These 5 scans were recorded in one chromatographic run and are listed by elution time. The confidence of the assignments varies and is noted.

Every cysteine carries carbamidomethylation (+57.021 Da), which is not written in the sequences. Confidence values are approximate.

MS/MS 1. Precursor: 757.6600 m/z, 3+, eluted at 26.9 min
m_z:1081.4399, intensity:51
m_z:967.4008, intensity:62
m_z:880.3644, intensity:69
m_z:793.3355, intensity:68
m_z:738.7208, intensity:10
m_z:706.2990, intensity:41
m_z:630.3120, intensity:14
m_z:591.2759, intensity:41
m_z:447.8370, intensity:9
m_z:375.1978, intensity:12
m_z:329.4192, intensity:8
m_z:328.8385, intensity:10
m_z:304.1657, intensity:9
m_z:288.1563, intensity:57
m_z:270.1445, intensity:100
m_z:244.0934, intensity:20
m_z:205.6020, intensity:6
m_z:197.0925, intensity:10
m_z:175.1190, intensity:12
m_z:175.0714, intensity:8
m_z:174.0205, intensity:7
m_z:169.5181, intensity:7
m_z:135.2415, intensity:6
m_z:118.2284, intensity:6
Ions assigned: y1+ = 175.12, y2+ = 304.17, y3+ = 375.20, y5+ = 591.28, y6+ = 706.30, y7+ = 793.34, y8+ = 880.36, y9+ = 967.40, y10+ = 1081.44, b2+ = 175.07, b3+ = 288.16, b6+ = 630.31, b3-H2O+ = 270.14, internal-NE = 244.09
Candidates, best first:
- SSLVNESETNQNSSSDSEAER with an M+1 precursor - 0.80

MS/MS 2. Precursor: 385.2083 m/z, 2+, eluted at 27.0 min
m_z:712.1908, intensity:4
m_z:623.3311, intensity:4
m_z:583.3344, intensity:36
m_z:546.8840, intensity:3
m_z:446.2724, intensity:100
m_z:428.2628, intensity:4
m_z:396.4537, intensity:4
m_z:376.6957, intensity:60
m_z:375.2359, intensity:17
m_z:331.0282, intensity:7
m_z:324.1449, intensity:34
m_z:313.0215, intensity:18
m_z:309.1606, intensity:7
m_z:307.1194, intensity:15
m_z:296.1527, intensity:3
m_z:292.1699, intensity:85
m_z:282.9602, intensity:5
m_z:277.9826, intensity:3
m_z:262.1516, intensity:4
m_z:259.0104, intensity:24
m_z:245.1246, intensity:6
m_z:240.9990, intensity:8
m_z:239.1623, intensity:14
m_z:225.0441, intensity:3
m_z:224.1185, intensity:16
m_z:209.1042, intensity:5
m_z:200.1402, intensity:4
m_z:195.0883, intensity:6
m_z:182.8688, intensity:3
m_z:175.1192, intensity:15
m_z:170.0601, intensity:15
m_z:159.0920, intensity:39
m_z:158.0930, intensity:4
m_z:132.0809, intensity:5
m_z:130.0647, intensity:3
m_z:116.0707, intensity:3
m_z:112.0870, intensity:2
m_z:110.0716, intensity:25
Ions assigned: y1+ = 175.12, y2+ = 262.15, y3+ = 375.24, y4+ = 446.27, y5+ = 583.33, y5++ = 292.17, b2+ = 324.14, y1-NH3+ = 158.09, y2-NH3+ = 245.12, y4-H2O+ = 428.26, a2+ = 296.15, prec-NH3++ = 376.70, internal-HA = 209.10, imm H = 110.07, imm R-NH3 = 112.09, imm W = 159.09
Candidates, best first:
- WHALSR - 0.90
- WHAISR - 0.10
Molecular formula: C35H52N12O8; Explained intensity: 72%

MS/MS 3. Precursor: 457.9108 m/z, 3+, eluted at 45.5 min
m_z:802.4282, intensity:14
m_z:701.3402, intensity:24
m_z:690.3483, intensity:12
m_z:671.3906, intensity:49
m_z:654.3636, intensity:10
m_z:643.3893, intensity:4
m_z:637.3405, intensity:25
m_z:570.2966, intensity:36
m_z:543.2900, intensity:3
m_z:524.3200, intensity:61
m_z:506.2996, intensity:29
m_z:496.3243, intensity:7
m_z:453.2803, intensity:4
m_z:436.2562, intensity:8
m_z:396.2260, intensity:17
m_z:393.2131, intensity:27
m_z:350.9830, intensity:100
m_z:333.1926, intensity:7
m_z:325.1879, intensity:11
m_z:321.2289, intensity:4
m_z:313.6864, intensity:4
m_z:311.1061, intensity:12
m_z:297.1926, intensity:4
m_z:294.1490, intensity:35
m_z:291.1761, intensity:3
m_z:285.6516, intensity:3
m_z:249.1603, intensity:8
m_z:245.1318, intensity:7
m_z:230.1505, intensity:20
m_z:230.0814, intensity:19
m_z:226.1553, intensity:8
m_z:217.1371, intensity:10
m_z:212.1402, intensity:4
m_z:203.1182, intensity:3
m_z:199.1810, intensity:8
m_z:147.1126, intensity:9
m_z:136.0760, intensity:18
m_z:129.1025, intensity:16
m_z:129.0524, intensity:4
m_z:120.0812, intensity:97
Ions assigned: y1+ = 147.11, y2+ = 294.15, y4+ = 570.30, y4++ = 285.65, y5+ = 701.34, b2+ = 226.16, b4+ = 453.28, b5+ = 524.32, b6+ = 671.39, b7+ = 802.43, y1-H2O+ = 129.10, y2-CH4SO+ = 230.15, y3-CH4SO+ = 393.21, y4-CH4SO+ = 506.30, y5-CH4SO+ = 637.34, b3-H2O+ = 321.23, b4-NH3+ = 436.26, b6-NH3+ = 654.36, a5+ = 496.32, a6+ = 643.39, internal-ML-CO = 217.14, internal-ML = 245.13, internal-YM(+15.99) = 311.11, internal-PLN = 325.19, internal-PLNA = 396.23, internal-PLNAF = 543.29, imm F = 120.08, imm Y = 136.08
Candidates, best first:
- KPLNAFMLYM(+15.99)K - 0.99
Molecular formula: C64H102N14O15S2; Explained intensity: 76%

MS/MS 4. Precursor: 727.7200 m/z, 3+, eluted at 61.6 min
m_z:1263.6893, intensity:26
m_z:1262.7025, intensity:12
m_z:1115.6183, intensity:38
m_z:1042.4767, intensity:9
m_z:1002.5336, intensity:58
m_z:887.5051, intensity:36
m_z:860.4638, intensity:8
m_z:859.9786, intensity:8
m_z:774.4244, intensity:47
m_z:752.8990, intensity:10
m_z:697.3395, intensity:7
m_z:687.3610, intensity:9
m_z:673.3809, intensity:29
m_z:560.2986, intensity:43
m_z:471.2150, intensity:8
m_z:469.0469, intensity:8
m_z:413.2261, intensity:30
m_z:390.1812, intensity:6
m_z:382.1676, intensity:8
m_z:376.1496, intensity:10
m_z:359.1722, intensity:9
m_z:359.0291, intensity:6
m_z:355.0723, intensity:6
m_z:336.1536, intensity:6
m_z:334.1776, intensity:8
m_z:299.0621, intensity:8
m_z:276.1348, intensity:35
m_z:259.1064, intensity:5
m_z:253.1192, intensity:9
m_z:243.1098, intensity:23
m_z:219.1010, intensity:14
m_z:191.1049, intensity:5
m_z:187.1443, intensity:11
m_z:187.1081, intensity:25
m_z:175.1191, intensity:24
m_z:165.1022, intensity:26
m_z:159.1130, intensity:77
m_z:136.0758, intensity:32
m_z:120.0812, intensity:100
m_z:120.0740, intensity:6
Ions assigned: y1+ = 175.12, y3+ = 413.23, y4+ = 560.30, y5+ = 673.38, y6+ = 774.42, y7+ = 887.51, y8+ = 1002.53, y9+ = 1115.62, y10+ = 1262.70, y12++ = 752.90, y14++ = 859.98, b2+ = 187.11, b3+ = 334.18, y11-NH3++ = 687.36, a2+ = 159.11, internal-NQ = 243.11, internal-FQ = 276.13, imm F = 120.08
Candidates, best first:
- SVFQTINQFLDLTLFTHR with an M+1 precursor - 0.60
- SVFQ(+0.98)TINQFLDLTLFTHR - 0.20

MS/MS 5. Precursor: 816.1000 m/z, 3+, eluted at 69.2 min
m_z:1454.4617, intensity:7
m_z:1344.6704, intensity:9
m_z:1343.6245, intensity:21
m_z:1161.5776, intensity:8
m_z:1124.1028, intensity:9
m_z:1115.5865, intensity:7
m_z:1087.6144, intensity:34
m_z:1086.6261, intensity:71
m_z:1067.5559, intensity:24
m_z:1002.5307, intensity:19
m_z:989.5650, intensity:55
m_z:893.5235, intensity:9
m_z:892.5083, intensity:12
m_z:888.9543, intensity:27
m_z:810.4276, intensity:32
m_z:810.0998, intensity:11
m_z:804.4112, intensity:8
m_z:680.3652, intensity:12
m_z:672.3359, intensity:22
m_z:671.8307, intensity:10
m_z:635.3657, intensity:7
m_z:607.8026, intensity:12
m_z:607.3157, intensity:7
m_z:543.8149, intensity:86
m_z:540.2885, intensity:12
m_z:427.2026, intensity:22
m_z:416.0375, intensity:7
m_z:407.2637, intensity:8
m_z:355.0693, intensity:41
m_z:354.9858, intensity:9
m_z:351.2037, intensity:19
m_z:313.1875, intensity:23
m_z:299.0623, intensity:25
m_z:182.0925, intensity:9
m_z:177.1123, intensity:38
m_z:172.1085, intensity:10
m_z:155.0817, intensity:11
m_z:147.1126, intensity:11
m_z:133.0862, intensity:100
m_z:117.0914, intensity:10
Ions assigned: y1+ = 147.11, y3+ = 407.26, y5+ = 635.37, y8+ = 892.51, y9+ = 989.57, y10+ = 1086.63, y10++ = 543.81, y16++ = 888.95, y19++ = 1067.56, y20++ = 1124.10, b3+ = 313.19, y20-NH3++ = 1115.59, b2-H2O+ = 182.09, b4-NH3+ = 427.20, b5-NH3+ = 540.29, b11-H2O++ = 607.32, b11-NH3++ = 607.80, b12-NH3+ = 1343.62, b12-H2O++ = 671.83, b12-NH3++ = 672.34, a2+ = 172.11, prec-H2O+++ = 810.10, prec-NH3+++ = 810.43, internal-PG = 155.08
Candidates, best first:
- QALMLLHGHTEEPPGLSLDFLK - 0.90
Molecular formula: C111H176N28O32S; Explained intensity: 59%; From protein: 5-hydroxytryptamine receptor 2C (HTR2C, P28335); Position in protein: 244-265

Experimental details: The specimen is from Homo sapiens. Protein digestion was performed with trypsin. Fragmentation was done with HCD.